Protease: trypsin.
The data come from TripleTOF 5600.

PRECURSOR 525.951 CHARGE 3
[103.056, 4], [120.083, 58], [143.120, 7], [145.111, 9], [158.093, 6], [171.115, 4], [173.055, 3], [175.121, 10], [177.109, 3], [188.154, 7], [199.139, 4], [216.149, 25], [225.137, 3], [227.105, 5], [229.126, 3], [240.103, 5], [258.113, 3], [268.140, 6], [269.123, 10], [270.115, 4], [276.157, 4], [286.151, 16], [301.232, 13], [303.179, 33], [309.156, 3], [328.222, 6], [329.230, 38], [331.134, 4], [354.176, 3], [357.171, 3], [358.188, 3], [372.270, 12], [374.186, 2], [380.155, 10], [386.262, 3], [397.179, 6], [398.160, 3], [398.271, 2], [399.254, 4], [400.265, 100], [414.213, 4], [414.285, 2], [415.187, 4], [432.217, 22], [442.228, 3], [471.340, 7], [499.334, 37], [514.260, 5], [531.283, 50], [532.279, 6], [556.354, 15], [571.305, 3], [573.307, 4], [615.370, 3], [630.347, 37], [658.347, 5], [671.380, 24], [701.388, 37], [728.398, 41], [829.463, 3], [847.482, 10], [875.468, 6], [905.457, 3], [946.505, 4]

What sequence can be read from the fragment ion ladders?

The precursor at m/z 525.951 with charge 3+ has a neutral mass of 1574.831 Da.

y series (read from the C-terminus; start 19.018, water plus a proton):
y1 175.121: +156.103 = R
y2 303.179: +128.058 = Q
y3 432.217: +129.038 = E
y4 531.283: +99.066 = V
y5 630.347: +99.064 = V
y6 701.388: +71.041 = A
From: last y ion; to: whole peptide (MH+); difference: 874.45 = a stretch of undetermined residues

b series, N-terminal end first, starting from the mass of a proton (1.007):
b1 216.149: +215.142 = A with the terminal +144.10
b2 329.230: +113.081 = L/I
b3 400.265: +71.035 = A
b4 499.334: +99.069 = V
b5 556.354: +57.020 = G
b6 671.380: +115.026 = D
b7 728.398: +57.018 = G
b8 875.468: +147.070 = F
b9 946.505: +71.037 = A

The matched peptide reads [iTRAQ4plex]-AIAVGDGFAVVEQR and has a calculated mass of 1574.854 Da. The masses do not tell L from I, so that choice is not read from the ladders.

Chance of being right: 99%
Peaks accounted for: 120.083 is immonium F; 158.093 is y(1)-17; 173.055 is internal GD; 175.121 is y(1); 188.154 is a(1); 216.149 is b(1); 286.151 is y(2)-17; 301.232 is a(2); 303.179 is y(2); 329.230 is b(2); 357.171 is internal VEQ; 372.270 is a(3); 400.265 is b(3); 414.213 is y(3)-18; 415.187 is y(3)-17; 432.217 is y(3); 471.340 is a(4); 499.334 is b(4); 514.260 is y(4)-17; 531.283 is y(4); 556.354 is b(5); 630.347 is y(5); 671.380 is b(6); 701.388 is y(6); 728.398 is b(7); 875.468 is b(8); 946.505 is b(9)